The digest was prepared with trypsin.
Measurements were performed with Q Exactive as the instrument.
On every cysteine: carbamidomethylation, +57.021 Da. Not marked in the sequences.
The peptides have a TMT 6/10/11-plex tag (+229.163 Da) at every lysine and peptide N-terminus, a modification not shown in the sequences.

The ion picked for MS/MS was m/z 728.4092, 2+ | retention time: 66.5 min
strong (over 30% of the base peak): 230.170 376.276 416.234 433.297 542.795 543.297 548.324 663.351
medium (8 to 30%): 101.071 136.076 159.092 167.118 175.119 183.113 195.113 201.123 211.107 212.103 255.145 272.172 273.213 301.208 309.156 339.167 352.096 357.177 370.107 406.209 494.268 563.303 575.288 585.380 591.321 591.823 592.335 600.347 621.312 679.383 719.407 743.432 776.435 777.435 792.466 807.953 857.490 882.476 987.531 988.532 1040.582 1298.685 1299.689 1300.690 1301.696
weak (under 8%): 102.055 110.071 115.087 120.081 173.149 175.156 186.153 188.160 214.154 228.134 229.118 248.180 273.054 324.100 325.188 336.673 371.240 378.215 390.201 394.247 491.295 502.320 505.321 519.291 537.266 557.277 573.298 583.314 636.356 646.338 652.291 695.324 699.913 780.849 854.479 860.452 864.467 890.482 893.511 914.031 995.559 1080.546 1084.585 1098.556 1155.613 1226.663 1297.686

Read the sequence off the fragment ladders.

Precursor (2+) at m/z 728.4092: neutral mass 1454.804 Da.

y series, read from the C-terminus, beginning at water plus a proton (19.018):
y1 376.276: +357.258 = K(+229.16)
y2 505.321: +129.045 = E
y4 679.383: +174.062 = perhaps S + S
y5 792.466: +113.083 = L/I
y6 893.511: +101.045 = T
y7 1040.582: +147.071 = F
y8 1155.613: +115.031 = D
Delta mass, final y ion to intact peptide (MH+): 300.20 = A with the terminal +229.16

The b series goes from the N-terminus, and its starting value is a proton (1.007):
b1 301.208: +300.201 = A with the terminal +229.16
b2 416.234: +115.026 = D
b3 563.303: +147.069 = F
b5 777.435: +214.132 = a gap, perhaps L/I + T
b6 864.467: +87.032 = S
b8 1080.546: +216.079 = a gap, perhaps D + T, or E + S
Difference between MH+ less water and the last b ion: 357.25 = K(+229.16)

The complement of y 505.321 lies 87.03 from b 864.467: S

The spectrum matches ADFTLSSEK, whose calculated mass is 1454.802 Da. These steps cannot tell L from I.

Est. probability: 99%
Peak identities: 376.276: y1 | 505.321: y2 | 679.383: y4 | 792.466: y5 | 893.511: y6 | 1040.582: y7 | 1155.613: y8 | 301.208: b1 | 416.234: b2 | 563.303: b3 | 777.435: b5 | 864.467: b6 | 1080.546: b8 | 646.338: b4-H2O | 273.213: a1 | 719.407: prec-H2O^2 | 102.055: imm(E) | 120.081: imm(F) | 230.170: cleaved tag